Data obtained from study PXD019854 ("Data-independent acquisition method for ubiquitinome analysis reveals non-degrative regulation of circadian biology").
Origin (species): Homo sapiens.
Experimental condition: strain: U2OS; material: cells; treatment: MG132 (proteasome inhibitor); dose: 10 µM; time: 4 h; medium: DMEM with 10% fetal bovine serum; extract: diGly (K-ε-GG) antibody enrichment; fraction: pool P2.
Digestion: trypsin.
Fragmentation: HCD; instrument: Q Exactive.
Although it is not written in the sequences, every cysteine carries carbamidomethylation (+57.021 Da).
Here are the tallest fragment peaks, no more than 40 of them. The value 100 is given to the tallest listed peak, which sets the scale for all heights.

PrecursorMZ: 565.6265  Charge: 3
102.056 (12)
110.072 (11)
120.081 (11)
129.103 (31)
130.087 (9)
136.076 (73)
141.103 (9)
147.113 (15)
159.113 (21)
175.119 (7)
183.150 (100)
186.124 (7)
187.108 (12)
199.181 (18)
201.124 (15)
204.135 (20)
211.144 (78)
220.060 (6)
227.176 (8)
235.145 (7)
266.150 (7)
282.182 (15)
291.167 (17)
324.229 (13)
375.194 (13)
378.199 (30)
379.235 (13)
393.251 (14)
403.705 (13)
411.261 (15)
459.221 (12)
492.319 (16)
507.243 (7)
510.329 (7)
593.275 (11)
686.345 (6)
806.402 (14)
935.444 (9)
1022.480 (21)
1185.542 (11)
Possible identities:
1. PLISVYSEK[GG]GESSGK (firm, 99%)
Modifications: a diglycine remnant of ubiquitin on K9
Chemical formula: C73H119N19O27
Error: +3.2 ppm
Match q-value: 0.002
Protein: Large ribosomal subunit protein uL4 (RPL4, P36578)
Residues the ladder does not order: P1-L2, K9-G10
Peak annotations: {"183.150": "a2", "211.144": "b2", "136.076": "Y immonium", "129.103": "y1-H2O", "378.199": "y4", "1022.480": "y9", "204.135": "y2", "199.181": "int. LI-CO", "291.167": "y3", "492.319": "b5-H2O", "201.124": "int. IS", "147.113": "y1", "411.261": "b4", "806.402": "y7", "393.251": "b4-H2O", "403.705": "y7++", "324.229": "b3", "102.056": "E immonium", "187.108": "y2-NH3", "459.221": "y8-H2O++", "1185.542": "y10", "593.275": "y10++", "130.087": "y1-NH3", "935.444": "y8", "227.176": "int. LI", "510.329": "b5", "507.243": "y5", "186.124": "y2-H2O"}